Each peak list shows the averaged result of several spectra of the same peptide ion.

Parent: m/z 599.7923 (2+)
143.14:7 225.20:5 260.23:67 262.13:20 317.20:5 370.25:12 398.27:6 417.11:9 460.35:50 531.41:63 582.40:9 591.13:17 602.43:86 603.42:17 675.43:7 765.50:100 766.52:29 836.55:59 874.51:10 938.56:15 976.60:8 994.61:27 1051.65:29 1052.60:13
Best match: M(+15.99)GGTAYAAAELK, 0.99
Modified residues: oxidation on M1
Calculated monoisotopic mass: 1197.5700 Da
Backbone bonds with an ion: 10 of 11
Order taken from the database: A9-E10
Peak identities: 260.23 (y2); 460.35 (y4); 531.41 (y5); 602.43 (y6); 765.50 (y7); 836.55 (y8); 994.61 (y10); 1051.65 (y11); 262.13 (b3); 1052.60 (b11); 976.60 (y10-H2O); 591.13 (parent-H2O^2+); 603.42 (y6 iso1); 766.52 (y7 iso1)

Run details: The sample was obtained from Zea mays. Method used for fragmentation: HCD. Fragment m/z values are accurate only to about 0.5.